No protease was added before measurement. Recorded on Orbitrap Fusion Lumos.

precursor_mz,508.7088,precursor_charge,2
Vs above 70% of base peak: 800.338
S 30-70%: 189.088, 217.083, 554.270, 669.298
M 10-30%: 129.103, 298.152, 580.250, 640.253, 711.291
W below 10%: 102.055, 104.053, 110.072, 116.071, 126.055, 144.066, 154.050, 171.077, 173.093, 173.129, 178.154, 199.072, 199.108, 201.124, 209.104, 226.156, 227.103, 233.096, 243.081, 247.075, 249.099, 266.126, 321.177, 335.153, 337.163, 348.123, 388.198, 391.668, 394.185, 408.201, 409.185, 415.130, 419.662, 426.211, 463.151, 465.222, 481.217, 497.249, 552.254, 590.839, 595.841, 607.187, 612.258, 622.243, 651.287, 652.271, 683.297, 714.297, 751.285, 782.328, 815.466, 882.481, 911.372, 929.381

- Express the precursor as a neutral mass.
  1015.403 Da, i.e. (m/z − 1.00728) × 2.

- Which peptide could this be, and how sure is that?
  {"SEMDGAQHAA": "high"}

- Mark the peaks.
  - y3 +HAA, 298.15
- y4 +Q, 426.21
- y5 +A, 497.25
- y6 +G, 554.27
- y7 +D, 669.30
- y7^2, 335.15
- y8 +M, 800.34
- y9 +E, 929.38
- b2 +SE, 217.08
- b3 +M, 348.12
- b4 +D, 463.15
- y4-H2O, 408.20
- y4-NH3, 409.19
- y7-H2O, 651.29
- y7-NH3, 652.27
- y8-H2O, 782.33
- y8-H2O^2, 391.67
- y9-H2O, 911.37
- b2-H2O, 199.07
- b8-H2O^2, 419.66
- a2, 189.09
- int HA, 209.10
- int MD, 247.08
- int QH, 266.13
- int AQH, 337.16
- int GAQH, 394.19
- immonium E, 102.06
- immonium M, 104.05
- immonium H, 110.07

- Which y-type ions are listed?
  y3, y4, y5, y6, y7, y8 and y9.